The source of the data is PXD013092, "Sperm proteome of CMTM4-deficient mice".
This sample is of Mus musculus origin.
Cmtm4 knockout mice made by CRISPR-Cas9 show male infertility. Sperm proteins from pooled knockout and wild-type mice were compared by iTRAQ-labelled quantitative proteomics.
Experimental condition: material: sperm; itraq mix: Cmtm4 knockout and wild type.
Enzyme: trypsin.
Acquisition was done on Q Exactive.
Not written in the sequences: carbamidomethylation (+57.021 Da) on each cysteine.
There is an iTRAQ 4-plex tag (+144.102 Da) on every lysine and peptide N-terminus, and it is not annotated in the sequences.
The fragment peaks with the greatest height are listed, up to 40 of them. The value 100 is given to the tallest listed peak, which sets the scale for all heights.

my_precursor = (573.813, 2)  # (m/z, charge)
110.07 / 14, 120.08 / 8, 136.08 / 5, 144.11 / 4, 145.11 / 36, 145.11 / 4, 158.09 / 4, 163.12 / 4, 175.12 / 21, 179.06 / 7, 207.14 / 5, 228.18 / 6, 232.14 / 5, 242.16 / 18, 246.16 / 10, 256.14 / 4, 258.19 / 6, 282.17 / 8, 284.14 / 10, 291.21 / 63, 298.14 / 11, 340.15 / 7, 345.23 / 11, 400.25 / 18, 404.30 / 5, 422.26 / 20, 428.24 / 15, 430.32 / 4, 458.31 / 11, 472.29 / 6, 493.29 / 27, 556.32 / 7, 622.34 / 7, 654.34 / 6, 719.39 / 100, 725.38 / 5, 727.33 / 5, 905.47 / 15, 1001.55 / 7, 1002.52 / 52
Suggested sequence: PWPEAMK 99%
Modified residues: only the fixed ones | Molecular formula: C48[13C]6H83N11[15N]2O12S | Monoisotopic mass: 1145.6147 Da | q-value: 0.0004 | Species: Mus musculus
Identified fragments: 145.11 -> intact tag; 242.16 -> b1; 256.14 -> int. WP-CO; 284.14 -> int. WP; 291.21 -> y1; 298.14 -> int. PEA; 400.25 -> a2; 422.26 -> y2; 428.24 -> b2; 493.29 -> y3; 622.34 -> y4; 654.34 -> b4; 719.39 -> y5; 725.38 -> b5; 905.47 -> y6